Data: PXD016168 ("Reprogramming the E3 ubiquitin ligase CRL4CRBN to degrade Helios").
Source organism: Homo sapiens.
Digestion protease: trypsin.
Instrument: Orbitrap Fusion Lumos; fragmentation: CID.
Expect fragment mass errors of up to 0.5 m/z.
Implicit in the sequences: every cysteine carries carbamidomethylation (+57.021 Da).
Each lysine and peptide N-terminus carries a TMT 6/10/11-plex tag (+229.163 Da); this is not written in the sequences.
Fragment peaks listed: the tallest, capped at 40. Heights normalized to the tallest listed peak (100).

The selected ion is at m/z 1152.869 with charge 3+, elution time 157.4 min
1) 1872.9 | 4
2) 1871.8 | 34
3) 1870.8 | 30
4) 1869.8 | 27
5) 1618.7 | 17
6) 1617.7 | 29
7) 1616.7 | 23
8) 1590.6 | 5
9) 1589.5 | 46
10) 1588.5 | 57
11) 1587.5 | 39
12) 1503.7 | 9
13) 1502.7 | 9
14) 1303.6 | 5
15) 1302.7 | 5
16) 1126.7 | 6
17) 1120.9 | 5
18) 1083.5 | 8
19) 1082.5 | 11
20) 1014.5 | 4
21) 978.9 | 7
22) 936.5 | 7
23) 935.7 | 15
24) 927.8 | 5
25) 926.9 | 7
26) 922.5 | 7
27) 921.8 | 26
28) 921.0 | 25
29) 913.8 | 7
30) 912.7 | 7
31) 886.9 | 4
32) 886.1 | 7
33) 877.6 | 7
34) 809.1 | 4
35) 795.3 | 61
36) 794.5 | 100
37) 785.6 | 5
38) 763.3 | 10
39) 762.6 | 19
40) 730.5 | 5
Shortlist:
- FPPLGGGGGIGYEANPGVPPATM(+15.99)SGSMMGSDM(+15.99)R - 10%
- FPPLGGGGGIGYEANPGVPPATM(+15.99)SGSM(+15.99)MGSDMR - 10%
- FPPLGGGGGIGYEANPGVPPATM(+15.99)SGSMM(+15.99)GSDMR - 10%
- FPPLGGGGGIGYEANPGVPPATMSGSM(+15.99)MGSDM(+15.99)R - 10%
Too few site-determining ions to place the modification firmly.
Neutral mass: 3455.585 Da
What each peak is, assuming the first:
1) 1872.9 | 4 (unassigned)
2) 1871.8 | 34 (unassigned)
3) 1870.8 | 30 (b18 13C)
4) 1869.8 | 27 (b18)
5) 1618.7 | 17 (unassigned)
6) 1617.7 | 29 (b15 13C)
7) 1616.7 | 23 (b15)
8) 1590.6 | 5 (unassigned)
9) 1589.5 | 46 (unassigned)
10) 1588.5 | 57 (unassigned)
11) 1587.5 | 39 (y15)
12) 1503.7 | 9 (b14 13C)
13) 1502.7 | 9 (b14)
14) 1303.6 | 5 (unassigned)
15) 1302.7 | 5 (b12)
16) 1126.7 | 6 (unassigned)
17) 1120.9 | 5 (unassigned)
18) 1083.5 | 8 (b10 13C)
19) 1082.5 | 11 (b10)
20) 1014.5 | 4 (unassigned)
21) 978.9 | 7 (unassigned)
22) 936.5 | 7 (unassigned)
23) 935.7 | 15 (b18²⁺)
24) 927.8 | 5 (unassigned)
25) 926.9 | 7 (unassigned)
26) 922.5 | 7 (unassigned)
27) 921.8 | 26 (unassigned)
28) 921.0 | 25 (y18²⁺)
29) 913.8 | 7 (unassigned)
30) 912.7 | 7 (unassigned)
31) 886.9 | 4 (unassigned)
32) 886.1 | 7 (b17²⁺)
33) 877.6 | 7 (unassigned)
34) 809.1 | 4 (unassigned)
35) 795.3 | 61 (unassigned)
36) 794.5 | 100 (y15²⁺)
37) 785.6 | 5 (unassigned)
38) 763.3 | 10 (unassigned)
39) 762.6 | 19 (unassigned)
40) 730.5 | 5 (unassigned)